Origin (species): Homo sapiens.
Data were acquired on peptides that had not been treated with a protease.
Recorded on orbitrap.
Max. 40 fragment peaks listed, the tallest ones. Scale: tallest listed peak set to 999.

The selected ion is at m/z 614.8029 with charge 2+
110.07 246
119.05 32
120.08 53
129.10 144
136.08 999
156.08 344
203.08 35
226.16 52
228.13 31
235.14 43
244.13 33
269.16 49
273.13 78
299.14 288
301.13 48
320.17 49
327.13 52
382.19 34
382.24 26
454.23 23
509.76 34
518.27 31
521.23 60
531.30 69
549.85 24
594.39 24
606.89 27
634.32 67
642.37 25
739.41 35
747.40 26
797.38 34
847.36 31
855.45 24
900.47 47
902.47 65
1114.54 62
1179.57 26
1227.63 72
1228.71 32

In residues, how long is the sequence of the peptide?
It contains 9 residues.

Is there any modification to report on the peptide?
No modifications to list.

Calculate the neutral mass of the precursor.
1227.591 Da, from (m/z − 1.00728) × 2.

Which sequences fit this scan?
YYYDKNIIH
Certainty: 0.99

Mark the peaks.
immonium H at 110.07; immonium Y at 136.08; y1 at 156.08; internal NI at 228.13; internal DK at 244.13; y2 at 269.16; a2 at 299.14; b2 at 327.13; y3 at 382.24; internal YDKN at 521.23; y6 at 739.41; b6 at 847.36; y7 at 902.47

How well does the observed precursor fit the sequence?
Calculated m/z 614.8035 implies an error of -1.0 ppm.

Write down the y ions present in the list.
y1, y2, y3, y6 and y7.

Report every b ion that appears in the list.
b2 and b6.

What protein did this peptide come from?
Protein C-ets-1 (ETS1, P14921), residues 395 to 403; number of other genes with the same peptide: 1.